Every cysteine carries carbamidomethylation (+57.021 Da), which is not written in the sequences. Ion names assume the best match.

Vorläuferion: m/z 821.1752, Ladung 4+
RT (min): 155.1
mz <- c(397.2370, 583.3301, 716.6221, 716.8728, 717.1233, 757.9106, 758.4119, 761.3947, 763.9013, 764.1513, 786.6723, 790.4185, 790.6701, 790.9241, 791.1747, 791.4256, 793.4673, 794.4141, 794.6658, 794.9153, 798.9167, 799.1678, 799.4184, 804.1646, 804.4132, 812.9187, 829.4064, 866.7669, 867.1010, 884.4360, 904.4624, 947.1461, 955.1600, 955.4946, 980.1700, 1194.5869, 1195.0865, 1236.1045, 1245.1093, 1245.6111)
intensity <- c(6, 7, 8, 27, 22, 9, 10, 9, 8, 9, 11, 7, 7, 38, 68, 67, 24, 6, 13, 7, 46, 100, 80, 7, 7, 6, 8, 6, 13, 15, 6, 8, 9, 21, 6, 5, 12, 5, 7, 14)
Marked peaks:
| m/z | ion |
|---|---|
| 793.4673 | y7 |
| 884.4360 | y17(2+) |
| 1245.6111 | b23(2+) M+1 |
| 867.1010 | y24(3+) M+1 |
| 1195.0865 | b22(2+) M+1 |
| 758.4119 | b13(2+) M+1 |
| 757.9106 | b13(2+) |
| 947.1461 | y26(3+) |
| 1245.1093 | b23(2+) |
| 583.3301 | y5 |
| 904.4624 | y25(3+) |
| 397.2370 | y7(2+) |
| 980.1700 | y27(3+) |
| 866.7669 | y24(3+) |
| 1194.5869 | b22(2+) |
| 1236.1045 | b23-H2O(2+) |
Top candidate: TEIVQLLLQHMAHPDAATTN[-17.0265]GYTPLHISAR
Estimated confidence: 0.35
Other contenders: something else (0.65)

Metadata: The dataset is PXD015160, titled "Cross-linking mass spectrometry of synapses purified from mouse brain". Source species: Mus musculus. Experimental condition: material: hippocampal synaptosomes; treatment: DSSO cross-linking. The peptides result from digestion with trypsin. Instrument: LTQ Orbitrap; fragmentation: CID.